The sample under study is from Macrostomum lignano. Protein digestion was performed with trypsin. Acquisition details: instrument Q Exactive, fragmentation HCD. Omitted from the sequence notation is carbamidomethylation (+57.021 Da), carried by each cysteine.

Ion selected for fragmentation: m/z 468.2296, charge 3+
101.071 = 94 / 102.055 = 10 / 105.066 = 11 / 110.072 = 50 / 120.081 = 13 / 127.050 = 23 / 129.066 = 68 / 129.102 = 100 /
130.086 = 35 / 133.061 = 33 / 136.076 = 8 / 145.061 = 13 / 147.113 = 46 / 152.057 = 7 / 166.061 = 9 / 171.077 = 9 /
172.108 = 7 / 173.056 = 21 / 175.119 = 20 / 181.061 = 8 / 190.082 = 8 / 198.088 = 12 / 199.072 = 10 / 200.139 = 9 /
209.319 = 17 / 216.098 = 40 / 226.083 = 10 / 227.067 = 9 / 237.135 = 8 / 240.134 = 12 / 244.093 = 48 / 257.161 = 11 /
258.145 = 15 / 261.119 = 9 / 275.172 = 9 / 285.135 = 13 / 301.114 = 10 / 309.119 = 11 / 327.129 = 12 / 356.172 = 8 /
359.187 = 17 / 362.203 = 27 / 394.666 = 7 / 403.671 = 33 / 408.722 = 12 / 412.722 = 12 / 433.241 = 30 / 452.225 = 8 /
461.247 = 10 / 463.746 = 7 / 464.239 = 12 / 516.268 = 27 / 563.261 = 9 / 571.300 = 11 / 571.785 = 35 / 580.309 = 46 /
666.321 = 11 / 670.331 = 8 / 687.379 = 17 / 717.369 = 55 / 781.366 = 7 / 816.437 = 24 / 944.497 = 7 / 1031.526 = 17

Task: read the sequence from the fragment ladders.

Converting the precursor at m/z 468.2296 (3+) to neutral mass gives 1401.667 Da.

y ladder as read from the C-terminus, with water plus a proton (19.018) as the base:
y1 147.113: +128.095 = K
y2 275.172: +128.059 = Q
y3 362.203: +87.031 = S
y4 433.241: +71.038 = A
y5 580.309: +147.068 = F
y6 717.369: +137.060 = H
y7 816.437: +99.068 = V
y8 944.497: +128.060 = Q
y9 1031.526: +87.029 = S
From: last y ion; to: whole peptide (MH+); difference: 371.15 = a stretch that the mass alone does not identify

b series from the N-terminal end, starting value H+ (1.007):
b ion 129.066: +128.059 = tentatively Q, or A + G, order unknown
b ion 244.093: +115.027 = D

The complement of y 1031.526 lies 128.06 from b 244.093: Q

Reading, N- to C-terminus: <128.059>DQSQVHFASQK (unresolved stretches are given as masses).

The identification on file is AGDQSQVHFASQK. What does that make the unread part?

AG weighs 128.059, for the gap of 128.059.
Total: 1401.664 Da calculated, 1401.667 Da from the precursor.

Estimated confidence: 99%
Matched peaks:
101.071,a2
110.072,H immonium
120.081,F immonium
129.066,b2
129.102,y1-H2O
130.086,y1-NH3
145.061,internal-GD-CO
147.113,y1
173.056,internal-GD
216.098,a3
226.083,b3-H2O
237.135,internal-VH
244.093,b3
257.161,y2-H2O
258.145,y2-NH3
275.172,y2
285.135,internal-HF
301.114,internal-GDQ
356.172,internal-HFA
359.187,y6^2
362.203,y3
403.671,b8-NH3^2
408.722,y7^2
433.241,y4
452.225,internal-SQVH
463.746,y8-H2O^2
464.239,y8-NH3^2
516.268,y9^2
571.785,y10-NH3^2
580.309,y5
666.321,y12^2
717.369,y6
816.437,y7
944.497,y8
1031.526,y9